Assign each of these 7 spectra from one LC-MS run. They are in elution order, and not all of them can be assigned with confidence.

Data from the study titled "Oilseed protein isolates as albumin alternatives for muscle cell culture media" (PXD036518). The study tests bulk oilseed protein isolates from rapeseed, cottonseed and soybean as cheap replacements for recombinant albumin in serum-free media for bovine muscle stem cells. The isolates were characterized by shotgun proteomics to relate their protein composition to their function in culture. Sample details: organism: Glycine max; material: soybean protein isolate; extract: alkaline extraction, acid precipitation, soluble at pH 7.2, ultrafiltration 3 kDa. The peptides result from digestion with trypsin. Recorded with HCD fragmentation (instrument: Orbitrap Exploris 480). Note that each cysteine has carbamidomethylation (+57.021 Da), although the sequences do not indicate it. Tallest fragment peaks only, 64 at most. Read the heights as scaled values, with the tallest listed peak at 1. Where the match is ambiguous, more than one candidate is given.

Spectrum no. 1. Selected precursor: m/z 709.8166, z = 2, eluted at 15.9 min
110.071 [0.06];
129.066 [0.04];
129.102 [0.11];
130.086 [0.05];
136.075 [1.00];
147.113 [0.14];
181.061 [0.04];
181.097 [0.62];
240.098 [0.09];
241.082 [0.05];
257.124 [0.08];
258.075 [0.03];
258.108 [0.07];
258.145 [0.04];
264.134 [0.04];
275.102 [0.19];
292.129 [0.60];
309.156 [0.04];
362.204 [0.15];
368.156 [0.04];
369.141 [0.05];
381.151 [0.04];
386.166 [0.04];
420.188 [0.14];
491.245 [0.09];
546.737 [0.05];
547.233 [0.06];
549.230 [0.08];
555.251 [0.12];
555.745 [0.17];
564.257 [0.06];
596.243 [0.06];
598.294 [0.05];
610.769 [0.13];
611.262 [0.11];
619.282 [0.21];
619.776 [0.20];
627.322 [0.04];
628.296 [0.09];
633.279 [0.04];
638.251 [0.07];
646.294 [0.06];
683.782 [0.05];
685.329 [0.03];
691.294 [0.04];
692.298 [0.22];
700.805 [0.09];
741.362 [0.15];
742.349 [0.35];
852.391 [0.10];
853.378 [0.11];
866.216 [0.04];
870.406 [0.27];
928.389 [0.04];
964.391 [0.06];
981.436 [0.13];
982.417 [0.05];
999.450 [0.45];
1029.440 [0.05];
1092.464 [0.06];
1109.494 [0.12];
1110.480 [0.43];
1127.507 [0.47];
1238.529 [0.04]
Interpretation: YQQEQGGHQ(deam)SQK
How sure: 0.95
What each peak is: 147.113 is y1 | 362.204 is y3 | 491.245 is y4 | 685.329 is y6 | 742.349 is y7 | 870.406 is y8 | 999.450 is y9 | 1127.507 is y10 | 564.257 is y10++ | 292.129 is b2 | 420.188 is b3 | 549.230 is b4 | 928.389 is b8 | 129.102 is y1-H2O | 130.086 is y1-NH3 | 258.145 is y2-NH3 | 852.391 is y8-H2O | 853.378 is y8-NH3 | 981.436 is y9-H2O | 982.417 is y9-NH3 | 1109.494 is y10-H2O | 1110.480 is y10-NH3 | 555.251 is y10-H2O++ | 555.745 is y10-NH3++ | 1238.529 is y11-NH3 | 619.282 is y11-H2O++ | 619.776 is y11-NH3++ | 275.102 is b2-NH3 | 264.134 is a2 | 240.098 is internal-QE-H2O | 257.124 is internal-QQ | 258.108 is internal-QE | 368.156 is internal-QQE-H2O | 381.151 is internal-GGHQ(deam) | 386.166 is internal-QQE | 110.071 is immonium H | 136.075 is immonium Y

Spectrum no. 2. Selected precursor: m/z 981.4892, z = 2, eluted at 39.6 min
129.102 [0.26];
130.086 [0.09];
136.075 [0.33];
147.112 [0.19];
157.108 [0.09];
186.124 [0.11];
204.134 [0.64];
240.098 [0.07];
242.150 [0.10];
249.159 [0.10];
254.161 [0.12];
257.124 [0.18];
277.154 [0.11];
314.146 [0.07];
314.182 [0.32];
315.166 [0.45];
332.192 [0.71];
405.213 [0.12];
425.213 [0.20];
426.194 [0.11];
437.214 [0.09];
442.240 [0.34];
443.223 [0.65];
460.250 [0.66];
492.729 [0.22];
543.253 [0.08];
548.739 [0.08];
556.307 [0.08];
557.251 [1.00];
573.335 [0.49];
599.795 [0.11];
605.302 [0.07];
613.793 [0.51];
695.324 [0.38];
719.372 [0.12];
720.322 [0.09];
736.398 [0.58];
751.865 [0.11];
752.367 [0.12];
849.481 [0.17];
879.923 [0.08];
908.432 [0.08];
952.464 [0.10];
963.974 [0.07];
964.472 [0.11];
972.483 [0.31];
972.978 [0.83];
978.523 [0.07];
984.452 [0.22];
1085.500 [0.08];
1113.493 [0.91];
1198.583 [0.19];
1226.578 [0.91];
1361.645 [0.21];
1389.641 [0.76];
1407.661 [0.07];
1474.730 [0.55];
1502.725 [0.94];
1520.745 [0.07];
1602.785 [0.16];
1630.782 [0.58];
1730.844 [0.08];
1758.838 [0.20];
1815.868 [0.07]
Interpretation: RPSYTNGPQ(-nh3)EIYIQQGK
How sure: 0.40
Alternatives: RPSYTN(-nh3)GPQEIYIQQGK - 0.35; none of these - 0.25
The fragments leave the site open.
What each peak is (best match): 147.112 is y1 | 204.134 is y2 | 332.192 is y3 | 460.250 is y4 | 573.335 is y5 | 736.398 is y6 | 849.481 is y7 | 978.523 is y8 | 254.161 is b2 | 605.302 is b5 | 437.214 is b8++ | 984.452 is b9 | 492.729 is b9++ | 1113.493 is b10 | 557.251 is b10++ | 1226.578 is b11 | 613.793 is b11++ | 1389.641 is b12 | 695.324 is b12++ | 1502.725 is b13 | 751.865 is b13++ | 1630.782 is b14 | 1758.838 is b15 | 879.923 is b15++ | 1815.868 is b16 | 908.432 is b16++ | 129.102 is y1-H2O | 130.086 is y1-NH3 | 186.124 is y2-H2O | 314.182 is y3-H2O | 315.166 is y3-NH3 | 442.240 is y4-H2O | 443.223 is y4-NH3 | 556.307 is y5-NH3 | 719.372 is y6-NH3 | 548.739 is b10-NH3++ | 1085.500 is a10 | 1198.583 is a11 | 1361.645 is a12 | 1474.730 is a13 | 1602.785 is a14 | 1730.844 is a15 | 972.483 is precursor-H2O++ | 972.978 is precursor-NH3++ | 242.150 is internal-IQ | 249.159 is internal-IY-CO | 257.124 is internal-QQ | 277.154 is internal-IY | 314.146 is internal-QQG | 405.213 is internal-YIQ | 136.075 is immonium Y | 752.367 is b13++ iso1

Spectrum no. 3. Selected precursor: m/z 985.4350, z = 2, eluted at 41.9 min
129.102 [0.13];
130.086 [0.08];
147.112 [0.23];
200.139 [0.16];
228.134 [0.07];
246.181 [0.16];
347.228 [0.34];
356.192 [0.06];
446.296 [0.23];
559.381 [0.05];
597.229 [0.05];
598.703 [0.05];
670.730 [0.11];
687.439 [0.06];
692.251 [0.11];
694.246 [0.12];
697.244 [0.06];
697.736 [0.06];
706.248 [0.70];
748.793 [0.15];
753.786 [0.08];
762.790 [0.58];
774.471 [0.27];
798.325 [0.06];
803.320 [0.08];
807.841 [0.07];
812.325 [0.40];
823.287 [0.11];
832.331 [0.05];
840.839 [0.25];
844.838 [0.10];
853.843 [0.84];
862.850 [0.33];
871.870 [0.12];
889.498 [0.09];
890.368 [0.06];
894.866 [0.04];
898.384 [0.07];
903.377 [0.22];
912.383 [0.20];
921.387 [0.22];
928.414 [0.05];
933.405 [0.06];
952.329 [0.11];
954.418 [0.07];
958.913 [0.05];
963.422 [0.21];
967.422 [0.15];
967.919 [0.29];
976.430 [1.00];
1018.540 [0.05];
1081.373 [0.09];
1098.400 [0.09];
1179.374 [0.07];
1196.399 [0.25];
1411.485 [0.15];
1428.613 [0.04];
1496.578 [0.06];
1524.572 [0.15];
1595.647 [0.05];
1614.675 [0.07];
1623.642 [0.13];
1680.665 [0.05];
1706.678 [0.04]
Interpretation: NLQGENEEEDSGAIVTVK + a calcium ion in place of two protons (+37.947 Da) (site open)
How sure: 0.90
What each peak is: 147.112 is y1 | 246.181 is y2 | 347.228 is y3 | 446.296 is y4 | 559.381 is y5 | 687.439 is y7 | 774.471 is y8 | 889.498 is y9 | 1018.540 is y10 | 1614.675 is y15 | 807.841 is y15++ | 871.870 is y16++ | 928.414 is y17++ | 228.134 is b2 | 356.192 is b3 | 694.246 is b6 | 823.287 is b7 | 952.329 is b8 | 1081.373 is b9 | 1196.399 is b10 | 1411.485 is b13 | 1524.572 is b14 | 1623.642 is b15 | 129.102 is y1-H2O | 130.086 is y1-NH3 | 1179.374 is b10-NH3 | 1706.678 is b16-H2O | 200.139 is a2 | 1496.578 is a14 | 1595.647 is a15 | 976.430 is precursor-H2O++

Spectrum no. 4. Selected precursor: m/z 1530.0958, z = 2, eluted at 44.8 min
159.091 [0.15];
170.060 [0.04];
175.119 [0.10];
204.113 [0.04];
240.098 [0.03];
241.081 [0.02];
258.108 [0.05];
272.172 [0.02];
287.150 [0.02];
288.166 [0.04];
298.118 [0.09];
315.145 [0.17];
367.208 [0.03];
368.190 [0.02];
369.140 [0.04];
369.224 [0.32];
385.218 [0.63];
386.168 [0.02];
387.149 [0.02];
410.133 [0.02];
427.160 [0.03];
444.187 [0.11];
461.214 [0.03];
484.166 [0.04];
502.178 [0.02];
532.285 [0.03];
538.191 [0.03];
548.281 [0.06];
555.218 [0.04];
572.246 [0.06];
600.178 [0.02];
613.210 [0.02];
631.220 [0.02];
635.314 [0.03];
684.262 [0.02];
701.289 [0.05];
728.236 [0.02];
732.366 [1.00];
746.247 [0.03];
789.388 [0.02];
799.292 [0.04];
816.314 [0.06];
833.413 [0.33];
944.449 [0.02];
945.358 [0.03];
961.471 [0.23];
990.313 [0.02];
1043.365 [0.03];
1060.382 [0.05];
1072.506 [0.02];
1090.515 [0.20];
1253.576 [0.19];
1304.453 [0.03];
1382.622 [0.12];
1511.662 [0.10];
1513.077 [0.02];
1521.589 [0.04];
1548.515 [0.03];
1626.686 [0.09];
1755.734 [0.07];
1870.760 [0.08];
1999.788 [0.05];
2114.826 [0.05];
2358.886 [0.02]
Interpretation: WQEQEDEDEDEDEEYEQTPSYPP(ox)R
How sure: 0.45
Alternatives: WQEQEDEDEDEDEEYEQTPSYP(ox)PR - 0.25; none of these - 0.30
The fragments leave the site open.
What each peak is (best match): 175.119 is y1 | 288.166 is y2 | 385.218 is y3 | 548.281 is y4 | 635.314 is y5 | 732.366 is y6 | 833.413 is y7 | 961.471 is y8 | 1090.515 is y9 | 1253.576 is y10 | 1382.622 is y11 | 1511.662 is y12 | 1626.686 is y13 | 1755.734 is y14 | 1870.760 is y15 | 1999.788 is y16 | 2114.826 is y17 | 2358.886 is y19 | 315.145 is b2 | 444.187 is b3 | 572.246 is b4 | 701.289 is b5 | 816.314 is b6 | 945.358 is b7 | 1060.382 is b8 | 1304.453 is b10 | 1548.515 is b12 | 367.208 is y3-H2O | 368.190 is y3-NH3 | 944.449 is y8-NH3 | 1072.506 is y9-H2O | 298.118 is b2-NH3 | 427.160 is b3-NH3 | 555.218 is b4-NH3 | 684.262 is b5-NH3 | 799.292 is b6-NH3 | 1043.365 is b8-NH3 | 287.150 is a2 | 1521.589 is precursor-NH3++ | 240.098 is internal-QE-H2O | 258.108 is internal-QE | 369.140 is internal-EQE-H2O | 386.168 is internal-QEQ | 387.149 is internal-EQE | 502.178 is internal-EQED | 159.091 is immonium W

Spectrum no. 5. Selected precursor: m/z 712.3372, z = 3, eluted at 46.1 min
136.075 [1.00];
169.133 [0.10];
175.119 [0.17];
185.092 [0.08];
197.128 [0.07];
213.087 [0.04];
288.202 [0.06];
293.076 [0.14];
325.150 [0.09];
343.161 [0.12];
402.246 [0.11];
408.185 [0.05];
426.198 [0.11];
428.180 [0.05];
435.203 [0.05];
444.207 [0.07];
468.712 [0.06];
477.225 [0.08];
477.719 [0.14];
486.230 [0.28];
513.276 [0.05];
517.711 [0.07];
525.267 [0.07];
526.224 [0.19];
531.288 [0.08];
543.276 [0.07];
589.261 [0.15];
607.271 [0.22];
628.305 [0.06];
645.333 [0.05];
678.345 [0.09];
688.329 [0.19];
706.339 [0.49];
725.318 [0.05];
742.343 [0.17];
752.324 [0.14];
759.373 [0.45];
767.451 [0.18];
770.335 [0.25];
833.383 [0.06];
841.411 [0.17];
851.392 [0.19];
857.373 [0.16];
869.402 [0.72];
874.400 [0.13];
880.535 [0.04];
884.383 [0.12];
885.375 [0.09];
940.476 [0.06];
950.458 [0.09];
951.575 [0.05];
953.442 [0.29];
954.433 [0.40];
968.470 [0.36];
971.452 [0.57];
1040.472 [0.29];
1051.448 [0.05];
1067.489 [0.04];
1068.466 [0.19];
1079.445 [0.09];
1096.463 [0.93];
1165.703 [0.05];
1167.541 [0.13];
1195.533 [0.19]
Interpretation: VPSGTTYYVVN(-nh3)PDNNENLR
How sure: 0.70
Alternatives: none of these - 0.30
What each peak is: 175.119 is y1 | 288.202 is y2 | 402.246 is y3 | 531.288 is y4 | 645.333 is y5 | 759.373 is y6 | 874.400 is y7 | 971.452 is y8 | 486.230 is y8++ | 1068.466 is y9 | 1167.541 is y10 | 197.128 is b2 | 543.276 is b6 | 706.339 is b7 | 869.402 is b8 | 968.470 is b9 | 513.276 is y4-H2O | 628.305 is y5-NH3 | 742.343 is y6-NH3 | 857.373 is y7-NH3 | 953.442 is y8-H2O | 954.433 is y8-NH3 | 477.225 is y8-H2O++ | 477.719 is y8-NH3++ | 1051.448 is y9-NH3 | 526.224 is y9-NH3++ | 525.267 is b6-H2O | 688.329 is b7-H2O | 851.392 is b8-H2O | 950.458 is b9-H2O | 169.133 is a2 | 678.345 is a7 | 841.411 is a8 | 940.476 is a9 | 185.092 is internal-PS | 213.087 is internal-PD | 343.161 is internal-PSGT | 426.198 is internal-YYV | 428.180 is internal-TYY | 444.207 is internal-PSGTT | 607.271 is internal-PSGTTY | 136.075 is immonium Y

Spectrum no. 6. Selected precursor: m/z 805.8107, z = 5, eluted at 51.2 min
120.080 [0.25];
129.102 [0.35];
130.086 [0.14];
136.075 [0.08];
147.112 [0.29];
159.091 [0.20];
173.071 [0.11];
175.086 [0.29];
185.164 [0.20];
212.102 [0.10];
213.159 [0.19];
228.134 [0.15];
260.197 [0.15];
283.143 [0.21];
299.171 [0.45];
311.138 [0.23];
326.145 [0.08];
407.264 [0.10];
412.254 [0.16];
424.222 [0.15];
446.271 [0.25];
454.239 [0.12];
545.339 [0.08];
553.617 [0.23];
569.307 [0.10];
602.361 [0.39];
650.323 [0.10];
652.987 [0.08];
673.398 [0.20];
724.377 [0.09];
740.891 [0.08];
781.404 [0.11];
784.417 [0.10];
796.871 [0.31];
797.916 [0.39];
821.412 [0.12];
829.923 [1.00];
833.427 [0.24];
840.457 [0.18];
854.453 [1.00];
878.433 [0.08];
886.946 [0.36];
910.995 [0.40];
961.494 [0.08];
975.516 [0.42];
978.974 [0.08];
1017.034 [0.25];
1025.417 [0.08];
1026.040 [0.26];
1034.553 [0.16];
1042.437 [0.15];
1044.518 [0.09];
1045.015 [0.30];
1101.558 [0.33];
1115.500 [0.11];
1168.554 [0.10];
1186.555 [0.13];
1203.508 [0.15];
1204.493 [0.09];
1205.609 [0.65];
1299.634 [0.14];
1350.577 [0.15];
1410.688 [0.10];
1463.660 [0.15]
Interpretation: LNALKPDNRIESEGGLIETW(ox)NPNNKPFQCAGVALSR
How sure: 0.90
What each peak is: 446.271 is y4 | 545.339 is y5 | 602.361 is y6 | 673.398 is y7 | 833.427 is y8 | 961.494 is y9 | 1205.609 is y11 | 724.377 is y13++ | 781.404 is y14++ | 829.923 is y15++ | 553.617 is y15+++ | 886.946 is y16++ | 228.134 is b2 | 299.171 is b3 | 412.254 is b4 | 740.891 is b13++ | 797.916 is b15++ | 854.453 is b16++ | 910.995 is b17++ | 975.516 is b18++ | 1026.040 is b19++ | 821.412 is y15-NH3++ | 878.433 is y16-NH3++ | 978.974 is y17-H2O++ | 1017.034 is b19-H2O++ | 212.102 is internal-NP | 326.145 is internal-NPN | 454.239 is internal-PNNK | 120.080 is immonium F | 159.091 is immonium W

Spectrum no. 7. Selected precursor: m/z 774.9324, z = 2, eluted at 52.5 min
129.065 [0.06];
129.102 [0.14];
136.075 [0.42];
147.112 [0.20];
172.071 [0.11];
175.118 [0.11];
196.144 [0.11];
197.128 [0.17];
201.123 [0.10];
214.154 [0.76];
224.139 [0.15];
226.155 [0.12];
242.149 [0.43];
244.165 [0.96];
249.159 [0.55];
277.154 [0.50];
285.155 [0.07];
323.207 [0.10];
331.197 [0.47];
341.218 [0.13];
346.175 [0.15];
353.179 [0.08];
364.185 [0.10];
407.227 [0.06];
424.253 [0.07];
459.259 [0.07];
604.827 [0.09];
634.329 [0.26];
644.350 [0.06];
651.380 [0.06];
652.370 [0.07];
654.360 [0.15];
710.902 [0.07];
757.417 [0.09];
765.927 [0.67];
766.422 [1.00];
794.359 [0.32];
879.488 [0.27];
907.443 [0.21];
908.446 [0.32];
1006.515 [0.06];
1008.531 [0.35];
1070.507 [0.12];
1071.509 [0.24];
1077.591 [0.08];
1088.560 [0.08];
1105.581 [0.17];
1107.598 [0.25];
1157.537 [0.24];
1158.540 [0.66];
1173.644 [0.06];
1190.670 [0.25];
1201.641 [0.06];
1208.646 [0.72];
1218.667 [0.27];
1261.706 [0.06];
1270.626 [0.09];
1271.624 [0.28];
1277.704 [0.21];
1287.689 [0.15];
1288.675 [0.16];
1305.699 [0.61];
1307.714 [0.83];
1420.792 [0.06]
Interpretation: unassigned